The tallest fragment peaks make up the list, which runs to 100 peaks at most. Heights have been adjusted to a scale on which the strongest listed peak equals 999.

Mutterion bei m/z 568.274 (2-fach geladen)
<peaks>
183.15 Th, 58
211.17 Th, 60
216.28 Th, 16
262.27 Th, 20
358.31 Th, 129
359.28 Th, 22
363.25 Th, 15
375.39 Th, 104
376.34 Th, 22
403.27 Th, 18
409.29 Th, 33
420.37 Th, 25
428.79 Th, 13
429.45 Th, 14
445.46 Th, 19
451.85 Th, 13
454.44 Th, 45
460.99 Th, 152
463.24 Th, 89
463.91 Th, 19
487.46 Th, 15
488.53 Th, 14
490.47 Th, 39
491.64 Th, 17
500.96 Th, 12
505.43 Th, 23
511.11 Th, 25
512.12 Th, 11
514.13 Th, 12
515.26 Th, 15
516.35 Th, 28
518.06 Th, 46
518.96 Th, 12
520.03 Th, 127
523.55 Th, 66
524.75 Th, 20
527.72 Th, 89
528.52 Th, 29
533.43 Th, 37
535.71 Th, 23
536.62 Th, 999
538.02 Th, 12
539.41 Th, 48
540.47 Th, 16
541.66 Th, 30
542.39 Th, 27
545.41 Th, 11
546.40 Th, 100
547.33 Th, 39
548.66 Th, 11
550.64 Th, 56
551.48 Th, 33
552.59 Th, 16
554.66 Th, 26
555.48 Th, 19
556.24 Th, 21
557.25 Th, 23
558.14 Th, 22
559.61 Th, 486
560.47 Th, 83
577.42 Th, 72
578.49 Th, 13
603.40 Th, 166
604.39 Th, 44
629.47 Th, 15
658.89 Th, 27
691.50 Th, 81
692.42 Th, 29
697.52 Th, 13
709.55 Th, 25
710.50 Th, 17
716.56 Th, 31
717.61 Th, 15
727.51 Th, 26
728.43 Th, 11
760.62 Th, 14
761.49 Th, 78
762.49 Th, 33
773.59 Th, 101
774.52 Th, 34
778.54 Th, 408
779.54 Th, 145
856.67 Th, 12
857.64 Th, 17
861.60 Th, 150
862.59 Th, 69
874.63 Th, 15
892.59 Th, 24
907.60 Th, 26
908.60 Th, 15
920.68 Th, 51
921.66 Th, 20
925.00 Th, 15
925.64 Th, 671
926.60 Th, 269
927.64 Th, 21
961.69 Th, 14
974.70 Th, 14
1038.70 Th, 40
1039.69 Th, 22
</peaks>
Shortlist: {"PIM[Oxidation]SNSDLSR": 0.99}
Formula: C45H78N14O18S
Calculated monoisotopic mass: 1134.5339 Da
Cleavages seen: 7 of 9
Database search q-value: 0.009
Residues whose order the peaks leave open: L8-R10
Ion assignments:
358.31,b3
359.28,b3 isotope
375.39,y3
376.34,y3 isotope
463.24,y8++
490.47,y4
491.64,y4 isotope
520.03,y9++
542.39,b5-NH3
559.61,precursor-H2O++
577.42,y5
578.49,y5 isotope
691.50,y6
692.42,y6 isotope
778.54,y7
779.54,y7 isotope
907.60,y8-H2O
925.64,y8
926.60,y8 isotope
1038.70,y9
1039.69,y9 isotope

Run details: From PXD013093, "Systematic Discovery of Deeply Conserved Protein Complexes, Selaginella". The sample was prepared from Selaginella moellendorffii. Conditions of this sample: run type: fraction series; material: green tissue; extract: native protein extract, size exclusion chromatography; fraction: SEC fraction 04. The enzyme used for digestion was trypsin. The instrument used was Orbitrap Fusion Lumos. Low-resolution MS/MS; allow 0.5 m/z on fragment masses.